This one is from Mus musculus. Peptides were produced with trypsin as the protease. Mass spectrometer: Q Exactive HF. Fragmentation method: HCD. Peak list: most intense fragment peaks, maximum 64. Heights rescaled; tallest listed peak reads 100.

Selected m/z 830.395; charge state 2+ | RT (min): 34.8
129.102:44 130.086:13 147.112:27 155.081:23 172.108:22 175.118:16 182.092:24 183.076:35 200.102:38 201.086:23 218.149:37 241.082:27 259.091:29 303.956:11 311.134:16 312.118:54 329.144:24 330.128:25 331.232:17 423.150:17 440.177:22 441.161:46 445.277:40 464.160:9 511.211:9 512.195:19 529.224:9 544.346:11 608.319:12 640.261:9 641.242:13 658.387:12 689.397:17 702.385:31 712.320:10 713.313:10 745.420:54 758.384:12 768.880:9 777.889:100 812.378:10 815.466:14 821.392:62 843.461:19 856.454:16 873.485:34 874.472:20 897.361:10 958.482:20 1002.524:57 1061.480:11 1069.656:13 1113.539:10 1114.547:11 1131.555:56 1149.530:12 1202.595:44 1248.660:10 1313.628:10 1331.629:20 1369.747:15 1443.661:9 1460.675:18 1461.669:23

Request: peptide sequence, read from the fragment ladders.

Neutral mass 1658.775 Da (precursor m/z 830.395, 2+).

y series, C-terminal end first, starting from the mass of water plus a proton (19.018):
y1 147.112: +128.094 = K
y2 218.149: +71.037 = A
y3 331.232: +113.083 = L/I
y4 445.277: +114.045 = N
y5 544.346: +99.069 = V
y6 658.387: +114.041 = N
y7 745.420: +87.033 = S
y8 873.485: +128.065 = Q
y9 1002.524: +129.039 = E
y10 1131.555: +129.031 = E
y11 1202.595: +71.040 = A
y12 1331.629: +129.034 = E
y13 1460.675: +129.046 = E
How far from the last y ion to MH+? 199.11 = perhaps A + Q (order unknown)

Reading from the N-terminal end, the b series starts at a proton (1.007):
b2 200.102: +199.095 = perhaps A + Q (order unknown)
b3 329.144: +129.042 = E
b5 529.224: +200.080 = perhaps A + E (order unknown)

Reading, N- to C-terminus: [199.095]EEAEEQSNVNLAK (unresolved stretches are given as masses). L stands for leucine or isoleucine, which have the same mass.

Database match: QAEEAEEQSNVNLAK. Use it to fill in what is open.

- QA: calculated 199.096, observed 199.095
Whole peptide: calculated 1658.775 Da, measured 1658.775.

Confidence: 99%
Peaks accounted for: 129.102 y1-H2O; 130.086 y1-NH3; 147.112 y1; 172.108 a2; 182.092 b2-H2O; 183.076 b2-NH3; 200.102 b2; 201.086 int AE; 218.149 y2; 241.082 int EE-H2O; 259.091 int EE; 311.134 b3-H2O; 312.118 b3-NH3; 329.144 b3; 330.128 int AEE; 331.232 y3; 440.177 b4-H2O; 441.161 b4-NH3; 445.277 y4; 511.211 b5-H2O; 512.195 b5-NH3; 529.224 b5; 544.346 y5; 640.261 b6-H2O; 641.242 b6-NH3; 658.387 y6; 745.420 y7; 821.392 precursor-H2O++; 856.454 y8-NH3; 873.485 y8; 897.361 b8-H2O; 1002.524 y9; 1113.539 y10-H2O; 1114.547 y10-NH3; 1131.555 y10; 1202.595 y11; 1313.628 y12-H2O; 1331.629 y12; 1443.661 y13-NH3; 1460.675 y13; 1461.669 y13 isotope